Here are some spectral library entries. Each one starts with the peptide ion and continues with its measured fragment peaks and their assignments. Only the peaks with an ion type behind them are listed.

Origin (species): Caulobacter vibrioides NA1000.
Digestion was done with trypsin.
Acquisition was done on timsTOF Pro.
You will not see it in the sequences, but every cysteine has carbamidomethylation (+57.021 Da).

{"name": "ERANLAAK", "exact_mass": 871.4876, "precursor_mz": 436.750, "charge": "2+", "masses": [218.146, 269.123, 289.184, 299.170, 427.749, 443.233, 454.204, 471.229, 556.321, 584.315, 587.347, 627.356, 655.352, 698.394, 726.389, 872.492], "heights": [2, 3, 3, 2, 4, 5, 4, 28, 35, 44, 9, 46, 76, 47, 42, 100], "label": ["y2", "b2-NH3", "y3", "internal-ANL", "parent-H2O 2+", "a4", "b4-NH3", "b4", "a5", "b5", "y6", "a6", "b6", "a7", "b7", "parent"]}
Est. probability: 95%